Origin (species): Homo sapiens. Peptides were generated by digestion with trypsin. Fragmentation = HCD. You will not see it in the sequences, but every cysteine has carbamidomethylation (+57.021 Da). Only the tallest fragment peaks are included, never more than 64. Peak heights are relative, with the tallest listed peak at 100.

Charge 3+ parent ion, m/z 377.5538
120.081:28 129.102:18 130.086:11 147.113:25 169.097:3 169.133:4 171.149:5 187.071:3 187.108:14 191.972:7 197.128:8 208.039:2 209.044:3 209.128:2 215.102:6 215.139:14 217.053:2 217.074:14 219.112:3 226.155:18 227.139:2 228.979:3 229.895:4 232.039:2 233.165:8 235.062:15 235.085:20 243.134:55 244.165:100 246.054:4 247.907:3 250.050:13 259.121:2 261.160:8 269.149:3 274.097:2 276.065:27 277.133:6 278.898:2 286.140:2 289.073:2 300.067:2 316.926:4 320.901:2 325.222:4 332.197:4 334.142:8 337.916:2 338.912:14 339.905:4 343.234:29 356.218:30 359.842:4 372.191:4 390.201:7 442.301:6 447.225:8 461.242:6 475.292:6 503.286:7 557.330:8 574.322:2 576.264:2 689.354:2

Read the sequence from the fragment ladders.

Precursor m/z = 377.5538, charge = 3+, neutral mass = 1129.640 Da.

y-ion series, C-terminus onward, starting at 19.018 (water plus a proton):
y1 147.113: +128.095 = K
y2 244.165: +97.052 = P
y3 343.234: +99.069 = V
y4 442.301: +99.067 = V
y5 557.330: +115.029 = D
MH+ - last y ion: 573.32 = an unresolved gap

b-ion ladder, read starting at the N-terminus, from a single proton (1.007):
b2 243.134: +242.127 = a mass that would fit E + L/I, or K + N
b3 356.218: +113.084 = L/I
b4 503.286: +147.068 = F
b5 574.322: +71.036 = A
b6 689.354: +115.032 = D

Reading, N- to C-terminus: [gap 242.127]LFADVVPK (unresolved stretches are given as masses). Each L may be isoleucine.

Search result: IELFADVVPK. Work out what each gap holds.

IE accounts for the 242.127 gap (calc. 242.127).
Whole peptide: calculated 1129.638 Da, measured 1129.640.

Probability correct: 99%
Annotated peaks:
* 147.113 = y1+
* 244.165 = y2+
* 343.234 = y3+
* 442.301 = y4+
* 557.330 = y5+
* 243.134 = b2+
* 356.218 = b3+
* 503.286 = b4+
* 574.322 = b5+
* 689.354 = b6+
* 129.102 = y1-H2O+
* 130.086 = y1-NH3+
* 226.155 = y2-H2O+
* 227.139 = y2-NH3+
* 325.222 = y3-H2O+
* 215.139 = a2+
* 475.292 = a4+
* 169.133 = int. VP-CO
* 187.071 = int. AD
* 187.108 = int. DV-CO
* 197.128 = int. VP
* 215.102 = int. DV
* 219.112 = int. FA
* 233.165 = int. LF-CO
* 261.160 = int. LF
* 286.140 = int. ADV
* 332.197 = int. LFA
* 334.142 = int. FAD
* 372.191 = int. ELF-H2O
* 390.201 = int. ELF
* 447.225 = int. LFAD
* 461.242 = int. ELFA
* 120.081 = imm(F)